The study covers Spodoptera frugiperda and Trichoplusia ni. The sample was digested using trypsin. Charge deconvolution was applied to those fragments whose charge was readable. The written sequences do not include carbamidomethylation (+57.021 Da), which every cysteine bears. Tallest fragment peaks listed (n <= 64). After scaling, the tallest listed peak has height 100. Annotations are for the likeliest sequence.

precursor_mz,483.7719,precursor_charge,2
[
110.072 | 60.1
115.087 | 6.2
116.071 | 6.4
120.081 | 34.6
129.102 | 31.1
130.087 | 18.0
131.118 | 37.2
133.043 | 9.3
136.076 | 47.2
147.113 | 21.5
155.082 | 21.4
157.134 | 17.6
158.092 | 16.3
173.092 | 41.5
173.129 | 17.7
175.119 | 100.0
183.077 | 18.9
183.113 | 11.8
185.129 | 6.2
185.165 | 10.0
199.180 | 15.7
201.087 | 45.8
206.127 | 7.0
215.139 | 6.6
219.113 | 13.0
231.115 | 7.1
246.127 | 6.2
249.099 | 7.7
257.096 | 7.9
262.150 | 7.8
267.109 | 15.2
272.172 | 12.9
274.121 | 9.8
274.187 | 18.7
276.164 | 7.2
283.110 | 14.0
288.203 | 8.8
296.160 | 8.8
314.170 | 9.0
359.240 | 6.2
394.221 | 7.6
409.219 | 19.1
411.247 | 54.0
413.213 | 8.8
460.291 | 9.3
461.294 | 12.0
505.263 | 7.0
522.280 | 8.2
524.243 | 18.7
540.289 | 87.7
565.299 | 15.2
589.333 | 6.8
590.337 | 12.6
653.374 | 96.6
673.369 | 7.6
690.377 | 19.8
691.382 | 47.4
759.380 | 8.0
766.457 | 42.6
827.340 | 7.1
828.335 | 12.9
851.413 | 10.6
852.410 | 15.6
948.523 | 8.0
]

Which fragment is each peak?
175.119 = y1 +R | 274.187 = y2 +V | 411.247 = y3 +H | 540.289 = y4 +E | 653.374 = y5 +L | 766.457 = y6 +L | 201.087 = b2 +EA | 314.170 = b3 +L | 158.092 = y1-NH3 | 394.221 = y3-NH3 | 522.280 = y4-H2O | 183.077 = b2-H2O | 296.160 = b3-H2O | 173.092 = a2 | 157.134 = internal AL-CO | 185.129 = internal AL | 249.099 = internal EH-H2O | 267.109 = internal EH | 110.072 = H immonium

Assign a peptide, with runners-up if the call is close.
EALLEHVR
Conf.: confident, 99%

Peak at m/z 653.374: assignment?
At m/z 653.374 the ion is y5, which denotes the last 5 residues (LEHVR), charge 1+.

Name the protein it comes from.
SFRICE_005961 (SFRICE_005961, A0A2H1WPK8, Spodoptera frugiperda), residues 818 to 825 (shared; other genes: 2).

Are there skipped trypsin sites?
No site was missed.